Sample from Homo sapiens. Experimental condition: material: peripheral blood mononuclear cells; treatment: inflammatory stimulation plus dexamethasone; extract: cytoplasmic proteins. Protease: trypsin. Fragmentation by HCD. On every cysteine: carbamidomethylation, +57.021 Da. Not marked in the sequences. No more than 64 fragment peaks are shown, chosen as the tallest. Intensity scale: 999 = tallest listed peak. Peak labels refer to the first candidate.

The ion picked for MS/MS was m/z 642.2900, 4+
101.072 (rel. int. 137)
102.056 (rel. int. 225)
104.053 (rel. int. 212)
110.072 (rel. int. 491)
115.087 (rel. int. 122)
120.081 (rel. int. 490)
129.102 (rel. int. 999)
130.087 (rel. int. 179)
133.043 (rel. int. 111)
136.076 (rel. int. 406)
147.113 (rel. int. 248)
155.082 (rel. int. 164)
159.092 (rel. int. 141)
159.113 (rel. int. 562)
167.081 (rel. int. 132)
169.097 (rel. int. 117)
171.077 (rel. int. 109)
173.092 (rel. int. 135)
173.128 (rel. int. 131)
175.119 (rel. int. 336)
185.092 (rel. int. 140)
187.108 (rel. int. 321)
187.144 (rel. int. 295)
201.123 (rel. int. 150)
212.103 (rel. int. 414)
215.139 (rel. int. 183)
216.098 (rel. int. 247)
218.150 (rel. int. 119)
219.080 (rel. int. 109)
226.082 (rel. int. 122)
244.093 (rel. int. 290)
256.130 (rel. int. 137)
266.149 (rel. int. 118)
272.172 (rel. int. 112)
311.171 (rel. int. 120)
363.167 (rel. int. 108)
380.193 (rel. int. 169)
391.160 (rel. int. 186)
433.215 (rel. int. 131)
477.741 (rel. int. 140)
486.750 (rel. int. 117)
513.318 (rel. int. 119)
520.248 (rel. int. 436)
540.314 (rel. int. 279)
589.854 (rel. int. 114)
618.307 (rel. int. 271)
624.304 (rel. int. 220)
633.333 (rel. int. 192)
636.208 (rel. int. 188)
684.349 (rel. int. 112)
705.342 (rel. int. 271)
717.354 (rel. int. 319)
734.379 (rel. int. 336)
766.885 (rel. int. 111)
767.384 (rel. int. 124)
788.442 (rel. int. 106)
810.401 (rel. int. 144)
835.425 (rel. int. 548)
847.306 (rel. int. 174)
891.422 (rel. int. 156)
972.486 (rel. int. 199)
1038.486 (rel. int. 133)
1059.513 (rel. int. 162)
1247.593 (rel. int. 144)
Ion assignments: 102.056 [immonium E], 104.053 [immonium M], 110.072 [immonium H], 133.043 [immonium C(cam)], 175.119 [y_1], 219.080 [b_2], 433.215 [y_5], 477.741 [y_10-H2O^2], 486.750 [y_10^2], 520.248 [y_6], 624.304 [y_13^2], 633.333 [y_7], 636.208 [b_6], 717.354 [y_15^2], 734.379 [y_8], 766.885 [y_16^2], 767.384 [y_16^2 13C], 810.401 [y_17^2], 835.425 [y_9], 972.486 [y_10], 1059.513 [y_11], 1247.593 [y_13]
Interpretation: MSGECAPN[Deamidated]VSVSVSTSHTTISGGGSR - 0.65; or MSGECAPNVSVSVSTSHTTISGGGSR isolated at M+1 - 0.25
The extra dalton could be deamidation or an isotope peak.
Taxon: Homo sapiens
Measured neutral mass: 2565.131 Da